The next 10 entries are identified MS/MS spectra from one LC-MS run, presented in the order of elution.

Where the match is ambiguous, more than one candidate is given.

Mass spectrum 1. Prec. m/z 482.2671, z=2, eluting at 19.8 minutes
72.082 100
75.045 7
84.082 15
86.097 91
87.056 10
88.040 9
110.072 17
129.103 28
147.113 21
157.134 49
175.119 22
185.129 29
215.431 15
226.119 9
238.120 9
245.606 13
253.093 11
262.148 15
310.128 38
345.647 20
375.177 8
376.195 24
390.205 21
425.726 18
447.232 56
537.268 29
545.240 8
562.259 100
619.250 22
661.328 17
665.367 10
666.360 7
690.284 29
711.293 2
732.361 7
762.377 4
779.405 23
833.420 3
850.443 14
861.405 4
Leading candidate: LANKFQDK - high, 99%
Modified residues: none
Molecular formula: C43H70N12O13
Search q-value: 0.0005
Protein: FoP domain-containing protein, putative (PF3D7_0519700, C0H4F1)
Identified fragments: imm K-NH3 at 84.082 | imm L/I at 86.097 | imm N at 87.056 | imm D at 88.040 | y1-H2O at 129.103 | y1 at 147.113 | a2 at 157.134 | b2 at 185.129 | y7^2 at 425.726 | y4 at 537.268 | y5 at 665.367 | y6-NH3 at 762.377 | y6 at 779.405 | y7-NH3 at 833.420 | y7 at 850.443

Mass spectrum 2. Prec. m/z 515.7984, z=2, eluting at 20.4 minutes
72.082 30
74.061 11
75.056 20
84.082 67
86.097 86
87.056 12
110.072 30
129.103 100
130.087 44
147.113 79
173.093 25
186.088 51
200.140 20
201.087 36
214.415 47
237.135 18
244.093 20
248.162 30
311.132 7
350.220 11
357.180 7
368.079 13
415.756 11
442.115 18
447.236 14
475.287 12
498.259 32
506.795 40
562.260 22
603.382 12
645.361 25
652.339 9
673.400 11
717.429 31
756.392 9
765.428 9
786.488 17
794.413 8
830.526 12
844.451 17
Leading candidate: EALNKNITK - high, 99%
Modified residues: none
Molecular formula: C44H79N13O15
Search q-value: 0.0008
Protein: 60S ribosomal protein L7a (PF3D7_1424400, Q8ILL2)
Identified fragments: imm T at 74.061 | imm K-NH3 at 84.082 | imm L/I at 86.097 | imm N at 87.056 | y1-H2O at 129.103 | y1-NH3 at 130.087 | y1 at 147.113 | a2 at 173.093 | b2 at 201.087 | y2 at 248.162 | y7^2 at 415.756 | y4 at 475.287 | prec-H2O^2 at 506.795 | y5 at 603.382 | b6-H2O at 652.339 | y6 at 717.429 | b7-H2O at 765.428 | y7 at 830.526

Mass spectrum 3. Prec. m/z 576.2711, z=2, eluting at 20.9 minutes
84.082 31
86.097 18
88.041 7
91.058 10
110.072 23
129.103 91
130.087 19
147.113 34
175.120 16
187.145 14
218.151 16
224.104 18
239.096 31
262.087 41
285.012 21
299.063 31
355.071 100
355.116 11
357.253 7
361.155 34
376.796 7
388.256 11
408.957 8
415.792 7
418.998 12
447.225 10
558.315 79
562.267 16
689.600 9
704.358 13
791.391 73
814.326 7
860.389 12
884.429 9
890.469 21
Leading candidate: M(+15.99)NVSNSDQIK - high, 99%
Modified residues: oxidation on M1
Molecular formula: C45H78N14O19S
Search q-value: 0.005
Protein: Endoplasmin, putative (PF3D7_1222300, Q8I0V4)
Identified fragments: imm K-NH3 at 84.082 | imm L/I at 86.097 | imm D at 88.041 | y1-H2O at 129.103 | y1-NH3 at 130.087 | y1 at 147.113 | b2 at 262.087 | b3 at 361.155 | y3 at 388.256 | y6 at 704.358 | y7 at 791.391

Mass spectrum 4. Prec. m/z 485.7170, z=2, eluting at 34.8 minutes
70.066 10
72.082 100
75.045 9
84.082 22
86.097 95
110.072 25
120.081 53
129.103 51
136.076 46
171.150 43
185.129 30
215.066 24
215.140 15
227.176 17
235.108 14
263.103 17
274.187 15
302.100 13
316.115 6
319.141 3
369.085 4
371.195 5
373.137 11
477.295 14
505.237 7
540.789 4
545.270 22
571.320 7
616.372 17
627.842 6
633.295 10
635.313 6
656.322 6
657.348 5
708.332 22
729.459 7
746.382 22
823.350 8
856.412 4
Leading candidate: FDYGPESR - fairly high, 90%
Modified residues: none
Molecular formula: C43H59N11O15
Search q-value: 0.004
Protein: DNA-directed RNA polymerase subunit (PF3D7_0318200, O77375)
Identified fragments: imm P at 70.066 | imm F at 120.081 | imm Y at 136.076 | a2 at 235.108 | b2 at 263.103 | y5 at 545.270 | y6 at 708.332 | y7 at 823.350

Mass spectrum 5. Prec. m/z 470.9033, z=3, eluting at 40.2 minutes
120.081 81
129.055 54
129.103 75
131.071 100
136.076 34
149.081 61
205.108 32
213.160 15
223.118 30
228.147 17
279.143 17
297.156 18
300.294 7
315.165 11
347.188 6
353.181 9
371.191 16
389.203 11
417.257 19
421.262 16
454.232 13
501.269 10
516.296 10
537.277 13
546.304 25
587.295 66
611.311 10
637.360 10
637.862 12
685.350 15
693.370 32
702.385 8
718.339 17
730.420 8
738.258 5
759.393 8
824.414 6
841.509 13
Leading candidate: RAPFDMFENRK - high, 99%
Modified residues: none
Molecular formula: C62H95N19O17S
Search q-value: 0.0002
Protein: Heat shock protein 90 (PF3D7_0708400, Q8IC05)
Identified fragments: imm F at 120.081 | y1-H2O at 129.103 | b2 at 228.147 | y5^2 at 347.188 | y3 at 417.257 | y4 at 546.304 | b5 at 587.295 | y5 at 693.370 | b6 at 718.339 | y6 at 824.414

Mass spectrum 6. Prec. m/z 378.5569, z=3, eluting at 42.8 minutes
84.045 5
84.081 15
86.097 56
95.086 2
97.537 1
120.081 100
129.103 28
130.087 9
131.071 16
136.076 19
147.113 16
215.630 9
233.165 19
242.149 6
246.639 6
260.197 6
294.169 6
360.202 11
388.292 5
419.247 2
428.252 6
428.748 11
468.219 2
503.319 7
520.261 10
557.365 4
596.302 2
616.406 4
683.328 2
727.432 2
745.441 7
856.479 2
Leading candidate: FLQEIDKIK - high, 99%
Modified residues: none
Molecular formula: C53H88N12O15
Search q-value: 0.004
Protein: Kelch protein K13 (PF3D7_1343700, Q8IDQ2)
Identified fragments: imm E-H2O at 84.045 | imm K-NH3 at 84.081 | imm L/I at 86.097 | imm F at 120.081 | y1-H2O at 129.103 | y1-NH3 at 130.087 | y1 at 147.113 | a2 at 233.165 | int. LQ at 242.149 | y2 at 260.197 | y3 at 388.292 | y7-H2O^2 at 428.252 | y7-NH3^2 at 428.748 | y4 at 503.319 | y5 at 616.406 | y6-H2O at 727.432 | y6 at 745.441 | y7-NH3 at 856.479

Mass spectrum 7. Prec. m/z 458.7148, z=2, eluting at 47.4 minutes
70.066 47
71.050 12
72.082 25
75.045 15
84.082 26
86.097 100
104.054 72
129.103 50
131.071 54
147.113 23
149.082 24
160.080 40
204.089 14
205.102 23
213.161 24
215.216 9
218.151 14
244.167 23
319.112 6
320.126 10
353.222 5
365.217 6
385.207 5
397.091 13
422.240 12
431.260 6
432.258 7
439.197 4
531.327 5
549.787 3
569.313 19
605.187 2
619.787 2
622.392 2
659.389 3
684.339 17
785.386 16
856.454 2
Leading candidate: MTDFGFAK - high, 99%
Modified residues: none
Molecular formula: C42H61N9O12S
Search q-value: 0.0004
Protein: cAMP-dependent protein kinase catalytic subunit (PF3D7_0934800, Q7K6A0)
Identified fragments: imm K-NH3 at 84.082 | imm M at 104.054 | y1-H2O at 129.103 | y1 at 147.113 | a2 at 205.102 | y2 at 218.151 | a3 at 320.126 | y3 at 365.217 | y4 at 422.240 | y5 at 569.313 | y6 at 684.339 | y7 at 785.386

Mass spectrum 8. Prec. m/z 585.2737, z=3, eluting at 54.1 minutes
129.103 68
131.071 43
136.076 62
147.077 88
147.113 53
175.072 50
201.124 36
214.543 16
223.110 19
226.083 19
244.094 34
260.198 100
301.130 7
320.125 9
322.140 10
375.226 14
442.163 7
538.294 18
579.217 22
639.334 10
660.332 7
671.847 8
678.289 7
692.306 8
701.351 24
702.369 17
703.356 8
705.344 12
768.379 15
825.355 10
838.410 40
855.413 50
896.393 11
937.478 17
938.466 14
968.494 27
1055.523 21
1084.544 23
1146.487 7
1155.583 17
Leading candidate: SSSSSYAFVHYYDLK - high, 99%
Modified residues: none
Molecular formula: C81H112N18O26
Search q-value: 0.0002
Protein: Serine/arginine-rich splicing factor 4 (PF3D7_1022400, Q8IJI0)
Identified fragments: y1-H2O at 129.103 | imm Y at 136.076 | a2 at 147.077 | y1 at 147.113 | b2 at 175.072 | b3-H2O at 244.094 | y2 at 260.198 | int. HY at 301.130 | int. SYA at 322.140 | y3 at 375.226 | int. YYD at 442.163 | y4 at 538.294 | int. HYYD at 579.217 | y5 at 701.351 | y11^2 at 703.356 | y6 at 838.410 | y7 at 937.478 | y8 at 1084.544 | y9 at 1155.583

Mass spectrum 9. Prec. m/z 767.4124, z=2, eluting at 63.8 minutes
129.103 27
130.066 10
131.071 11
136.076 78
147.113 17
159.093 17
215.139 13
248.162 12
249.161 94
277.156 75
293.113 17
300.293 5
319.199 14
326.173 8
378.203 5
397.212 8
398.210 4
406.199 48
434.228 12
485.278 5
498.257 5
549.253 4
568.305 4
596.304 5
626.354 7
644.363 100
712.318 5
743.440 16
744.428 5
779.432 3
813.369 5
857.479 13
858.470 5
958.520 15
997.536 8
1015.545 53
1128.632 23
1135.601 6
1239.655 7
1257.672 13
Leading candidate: LYELGTNVPLDATK - high, 99%
Modified residues: none
Molecular formula: C69H112N16O23
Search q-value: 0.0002
Protein: Dynamin-like protein (PF3D7_1145400, Q8IHR4)
Identified fragments: y1-H2O at 129.103 | imm Y at 136.076 | y1 at 147.113 | y2 at 248.162 | a2 at 249.161 | b2 at 277.156 | int. YE at 293.113 | y3 at 319.199 | int. PLD at 326.173 | a3 at 378.203 | int. PLDA at 397.212 | b3 at 406.199 | y4 at 434.228 | int. PLDAT at 498.257 | y6-H2O at 626.354 | y6 at 644.363 | y7 at 743.440 | y8 at 857.479 | y9 at 958.520 | y10-H2O at 997.536 | y10 at 1015.545 | y11 at 1128.632 | y12-H2O at 1239.655 | y12 at 1257.672

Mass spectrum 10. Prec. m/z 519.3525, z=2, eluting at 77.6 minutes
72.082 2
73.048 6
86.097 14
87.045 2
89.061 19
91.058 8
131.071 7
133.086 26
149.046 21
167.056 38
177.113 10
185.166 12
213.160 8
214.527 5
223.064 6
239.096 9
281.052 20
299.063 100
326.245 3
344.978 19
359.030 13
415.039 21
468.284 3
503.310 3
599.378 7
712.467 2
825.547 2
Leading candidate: IVLLPLEKI - fairly high, 90%
Modified residues: none
Molecular formula: C51H92N10O12
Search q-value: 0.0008
Protein: Aminomethyltransferase, putative (PF3D7_1452200, Q8IKV4)
Identified fragments: imm V at 72.082 | imm L/I at 86.097 | a2 at 185.166 | b2 at 213.160 | b3 at 326.245 | y5 at 599.378 | y6 at 712.467 | y7 at 825.547

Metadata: organism=Plasmodium falciparum 3D7. Formaldehyde cross-linked ring-stage parasites, nuclear chromatin sonicated, anti-HA immunoprecipitation of dCas9-3HA, on-bead trypsin/LysC digestion, C18 StageTip desalting; nanoLC-MS/MS data-dependent label-free on Q Exactive HF-X. Sample conditions: strain: 3D7. Protein digestion was performed with trypsin. Acquisition details: instrument Q Exactive HF-X, fragmentation HCD.